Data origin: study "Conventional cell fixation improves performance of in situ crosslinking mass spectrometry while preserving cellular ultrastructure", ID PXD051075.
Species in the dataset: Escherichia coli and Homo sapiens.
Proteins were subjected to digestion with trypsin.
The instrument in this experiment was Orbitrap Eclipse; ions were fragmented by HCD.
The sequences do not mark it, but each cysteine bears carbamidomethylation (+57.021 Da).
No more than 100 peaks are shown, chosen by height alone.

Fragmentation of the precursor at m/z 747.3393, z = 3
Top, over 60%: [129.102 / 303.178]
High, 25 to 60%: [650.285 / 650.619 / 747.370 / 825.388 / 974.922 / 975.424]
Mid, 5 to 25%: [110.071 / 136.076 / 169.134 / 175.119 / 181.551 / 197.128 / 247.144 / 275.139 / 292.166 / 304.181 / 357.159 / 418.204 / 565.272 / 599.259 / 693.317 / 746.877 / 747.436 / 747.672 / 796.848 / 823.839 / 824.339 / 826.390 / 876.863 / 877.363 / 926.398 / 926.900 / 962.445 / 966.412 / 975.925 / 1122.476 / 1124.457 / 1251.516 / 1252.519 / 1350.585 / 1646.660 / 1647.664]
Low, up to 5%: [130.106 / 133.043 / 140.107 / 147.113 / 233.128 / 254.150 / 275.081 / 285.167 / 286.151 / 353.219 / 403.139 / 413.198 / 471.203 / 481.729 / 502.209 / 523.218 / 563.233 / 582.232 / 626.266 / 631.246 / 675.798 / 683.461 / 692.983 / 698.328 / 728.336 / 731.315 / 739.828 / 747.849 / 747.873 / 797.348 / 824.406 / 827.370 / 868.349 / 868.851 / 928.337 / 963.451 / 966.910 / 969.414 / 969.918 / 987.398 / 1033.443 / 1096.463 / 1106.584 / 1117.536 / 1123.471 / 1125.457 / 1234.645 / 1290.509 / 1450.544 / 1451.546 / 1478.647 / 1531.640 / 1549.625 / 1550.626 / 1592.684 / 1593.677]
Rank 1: YKPVCNQVECHPYFN(+0.98)QR
Posterior probability: 0.99
Alternatives: none
PTMs: deamidation on N15
Chemical formula: C98H142N28O29S2
Explained intensity: 69%
Bond coverage: 16 of 16
Order not fixed by the main ion series: none
Assigned peaks: immonium H (110.071), immonium C(cam) (133.043), immonium Y (136.076), PV-CO internal (169.134), y1 (175.119), PV internal (197.128), CN internal (275.081), b2-NH3 (275.139), y2-H2O (285.167), y2-NH3 (286.151), b2 (292.166), y2 (303.178), y2 isotope (304.181), PVC internal (357.159), CNQ internal (403.139), y6++ (413.198), y3 (418.204), PVCN internal (471.203), y7++ (481.729), VCNQ internal (502.209), PYFN(+0.98) internal (523.218), y4 (565.272), PVCNQ internal (599.259), y9++ (626.266), y15+++ (650.285), y15+++ isotope (650.619), y10++ (675.798), y16+++ (692.983), y16+++ isotope (693.317), PVCNQV internal (698.328), y5 (728.336), y11-NH3++ (731.315), y11++ (739.828), y12++ (796.848), y12++ isotope (797.348), y6 (825.388), y6 isotope (826.390), y13-NH3++ (868.349), y13-NH3++ isotope (868.851), y13++ (876.863), y13++ isotope (877.363), y14++ (926.398), y14++ isotope (926.900), y7 (962.445), y7 isotope (963.451), y15-NH3++ (966.412), y15-NH3++ isotope (966.910), b15++ (969.414), b15++ isotope (969.918), y15++ (974.922), y15++ isotope (975.424), y15++ 2nd isotope (975.925), b16++ (1033.443), y8 (1122.476), y8 isotope (1123.471), y9 (1251.516), y9 isotope (1252.519), y10 (1350.585), y11 (1478.647), y12 (1592.684), y12 isotope (1593.677)